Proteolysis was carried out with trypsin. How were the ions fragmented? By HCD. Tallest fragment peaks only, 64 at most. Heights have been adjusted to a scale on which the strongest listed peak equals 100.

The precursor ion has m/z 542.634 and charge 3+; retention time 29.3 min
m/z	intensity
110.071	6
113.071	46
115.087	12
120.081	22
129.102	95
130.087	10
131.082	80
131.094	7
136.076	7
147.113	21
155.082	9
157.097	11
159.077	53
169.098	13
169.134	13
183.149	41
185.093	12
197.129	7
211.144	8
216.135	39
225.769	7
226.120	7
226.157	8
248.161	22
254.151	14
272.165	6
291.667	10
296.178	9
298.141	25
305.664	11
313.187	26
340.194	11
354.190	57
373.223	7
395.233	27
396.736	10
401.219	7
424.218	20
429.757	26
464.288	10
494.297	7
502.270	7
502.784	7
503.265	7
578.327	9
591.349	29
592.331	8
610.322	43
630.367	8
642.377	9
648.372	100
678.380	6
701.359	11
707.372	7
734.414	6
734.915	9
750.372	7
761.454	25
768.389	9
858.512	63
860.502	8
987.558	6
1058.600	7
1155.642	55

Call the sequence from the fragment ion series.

Given a precursor m/z of 542.634 and a charge of 3+, the neutral mass equals 1624.880 Da.

For the y series, read from the C-terminus and start from water plus a proton (19.018):
y1 147.113: +128.095 = K
y2 248.161: +101.048 = T
y3 395.233: +147.072 = F
y4 494.297: +99.064 = V
y5 591.349: +97.052 = P
y6 648.372: +57.023 = G
y7 761.454: +113.082 = L/I
y8 858.512: +97.058 = P
y9 987.558: +129.046 = E
y10 1058.600: +71.042 = A
y11 1155.642: +97.042 = P
Last y ion to whole peptide (MH+): 470.25 = a gap of unknown composition

The b-ion series, read from the N-terminus, with a start of 1.007 (one proton):
b2 159.077: +158.070 = a gap, perhaps A + S, or G + T
b? 768.389: +609.312 = a gap of unknown composition

b 159.077 plus y 1155.642 differs from the neutral mass plus two protons by 312.18 = a gap of unknown composition

What the steps support is [gap 158.070][gap 312.18]PAEPLGPVFTK; they leave the rest open. Leu and Ile weigh the same, so both are written L.

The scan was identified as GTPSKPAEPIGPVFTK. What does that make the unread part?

158.070 Da is GT, whose residues add up to 158.069.
312.18 Da is PSK, whose residues add up to 312.180.
Calculated mass 1624.882 Da; observed 1624.880 Da.

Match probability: 0.99
Peak identities: y6 = 648.372, y1-H2O = 129.102, a2 = 131.082, y8 = 858.512, y11 = 1155.642, b2 = 159.077, PSKPAE internal = 610.322, PI-CO internal = 183.149, SK internal = 216.135, y5 = 591.349, y3 = 395.233, PSK internal = 313.187, y8(2+) = 429.757, y7 = 761.454, PAE internal = 298.141, y2 = 248.161, imm F = 120.081, y1 = 147.113, b9-H2O(2+) = 424.218, GPV internal = 254.151, PA internal = 169.098, PV-CO internal = 169.134, PS internal = 185.093, PS-CO internal = 157.097, y1-NH3 = 130.087, PIGPV internal = 464.288, b8 = 768.389, y11(2+) = 578.327, y12(2+) = 642.377, GP internal = 155.082, y5(2+) = 296.178, y14(2+) iso1 = 734.915, PI internal = 211.144, y6-H2O = 630.367, KP internal = 226.157, GPVF internal = 401.219, y10 = 1058.600, y4 = 494.297, b8-H2O = 750.372, PV internal = 197.129, y9 = 987.558, y14(2+) = 734.414